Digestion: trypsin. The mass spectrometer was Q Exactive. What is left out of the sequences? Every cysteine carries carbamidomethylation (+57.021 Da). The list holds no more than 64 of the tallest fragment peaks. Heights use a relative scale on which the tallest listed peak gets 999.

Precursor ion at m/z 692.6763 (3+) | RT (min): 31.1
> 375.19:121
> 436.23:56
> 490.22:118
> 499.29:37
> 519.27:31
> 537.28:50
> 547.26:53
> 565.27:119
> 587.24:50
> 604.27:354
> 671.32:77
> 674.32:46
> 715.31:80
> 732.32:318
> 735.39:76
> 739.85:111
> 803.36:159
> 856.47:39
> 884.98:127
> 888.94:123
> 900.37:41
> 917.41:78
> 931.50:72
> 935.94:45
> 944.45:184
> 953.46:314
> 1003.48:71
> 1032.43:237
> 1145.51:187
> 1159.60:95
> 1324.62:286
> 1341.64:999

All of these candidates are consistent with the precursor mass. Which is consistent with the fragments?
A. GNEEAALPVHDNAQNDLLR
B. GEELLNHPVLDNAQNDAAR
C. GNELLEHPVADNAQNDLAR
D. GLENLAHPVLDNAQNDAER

The peptide is GLENLAHPVLDNAQNDAER (D).

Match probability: 99%
Peak labels: y3 375.19 | internal NLAH 436.23 | y4 490.22 | y5-NH3 587.24 | y5 604.27 | y12^2 671.32 | y6-NH3 715.31 | y6 732.32 | b7 735.39 | y13^2 739.85 | y7 803.36 | y16^2 888.94 | y8-NH3 900.37 | y8 917.41 | b9 931.50 | y17-H2O^2 944.45 | y17^2 953.46 | y9 1032.43 | y10 1145.51 | b11 1159.60 | y12-NH3 1324.62 | y12 1341.64